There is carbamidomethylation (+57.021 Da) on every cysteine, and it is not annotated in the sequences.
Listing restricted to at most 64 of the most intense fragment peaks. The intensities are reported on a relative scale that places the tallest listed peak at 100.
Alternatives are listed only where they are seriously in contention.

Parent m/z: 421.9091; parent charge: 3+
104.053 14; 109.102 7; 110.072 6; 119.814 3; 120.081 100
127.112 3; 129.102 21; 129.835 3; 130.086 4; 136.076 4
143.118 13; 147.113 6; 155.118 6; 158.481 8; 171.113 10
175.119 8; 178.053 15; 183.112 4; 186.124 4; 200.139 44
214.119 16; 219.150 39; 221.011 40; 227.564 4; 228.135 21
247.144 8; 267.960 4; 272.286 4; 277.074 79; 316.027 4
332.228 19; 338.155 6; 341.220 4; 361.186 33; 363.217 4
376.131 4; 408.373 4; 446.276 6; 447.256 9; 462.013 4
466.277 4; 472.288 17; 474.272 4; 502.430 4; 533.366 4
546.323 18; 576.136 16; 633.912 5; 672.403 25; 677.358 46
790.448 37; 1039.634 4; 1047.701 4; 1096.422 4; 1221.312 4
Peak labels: y1 +K (147.113); y3 +GK (332.228); y4 +D (447.256); y5 +V (546.323); y6 +M (677.358); y7 +L (790.448); b2 +FV (247.144); b3 +N (361.186); b4 +I (474.272); y1-H2O (129.102); y1-NH3 (130.086); a2 (219.150); a4 (446.276); int GK (186.124); int NI-CO (200.139); int VN (214.119); int NI (228.135); int NIL (341.220); immonium M (104.053); immonium F (120.081)
Rank 1: FVNILMVDGKK
Probability correct: 99%
Modified residues: none
Elemental formula: C58H98N14O15S
Calculated mass: 1262.7057 Da
Precursor error: -0.2 ppm
Source protein: Small ribosomal subunit protein uS7 (rpsG, P66607)
Species: Escherichia coli

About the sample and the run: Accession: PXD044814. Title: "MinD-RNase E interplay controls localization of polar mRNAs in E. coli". The sample originates from Escherichia coli. The sample: strain: chi1488 (minicell-producing); material: minicells (cell poles); extract: anti-GFP pull-down of MS2-GFP-bound RNA, on-bead tryptic digest. The peptides come from proteins digested with trypsin. The mass spectrometer used for acquisition was Q Exactive Plus. Where isotope peaks gave a fragment's charge, it was converted to its singly charged m/z.